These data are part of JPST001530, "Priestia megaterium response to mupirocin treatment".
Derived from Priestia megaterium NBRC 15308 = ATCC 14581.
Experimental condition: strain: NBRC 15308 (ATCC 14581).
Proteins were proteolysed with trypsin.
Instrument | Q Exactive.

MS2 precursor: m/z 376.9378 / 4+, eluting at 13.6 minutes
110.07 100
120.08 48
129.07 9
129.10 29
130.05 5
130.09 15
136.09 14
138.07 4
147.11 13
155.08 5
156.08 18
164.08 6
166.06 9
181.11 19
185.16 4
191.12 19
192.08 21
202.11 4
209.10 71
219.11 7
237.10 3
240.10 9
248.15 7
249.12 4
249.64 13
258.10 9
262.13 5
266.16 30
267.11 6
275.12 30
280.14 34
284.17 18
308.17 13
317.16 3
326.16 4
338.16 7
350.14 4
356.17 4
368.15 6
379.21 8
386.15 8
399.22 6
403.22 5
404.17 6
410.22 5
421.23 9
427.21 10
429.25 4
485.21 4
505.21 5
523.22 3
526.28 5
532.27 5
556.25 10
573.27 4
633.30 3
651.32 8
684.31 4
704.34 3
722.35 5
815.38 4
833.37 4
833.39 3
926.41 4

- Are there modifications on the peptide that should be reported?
  No.

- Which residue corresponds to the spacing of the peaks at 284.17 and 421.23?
  They sit 137.06 apart, and that matches histidine (H) (residue mass 137.06).

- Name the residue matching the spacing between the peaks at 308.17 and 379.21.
  The difference is 71.04, which corresponds to alanine (A), residue mass 71.04.

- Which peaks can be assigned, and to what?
  110.07 immonium H | 120.08 immonium F | 129.10 y1-H2O | 130.09 y1-NH3 | 147.11 y1 | 266.16 y2-H2O | 280.14 AHA internal | 284.17 y2 | 308.17 b3 | 317.16 y5-H2O 2+ | 326.16 y5 2+ | 350.14 TEH-H2O internal | 356.17 HAF internal | 368.15 TEH internal | 379.21 b4 | 403.22 y3-H2O | 404.17 EHH internal | 421.23 y3 | 427.21 AHAF internal | 485.21 HAFE internal | 505.21 TEHH internal | 526.28 b5 | 651.32 y5 | 704.34 y6-H2O | 722.35 y6 | 833.39 y7-NH3

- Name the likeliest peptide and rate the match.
  VAHAFEQATEHHK [0.99]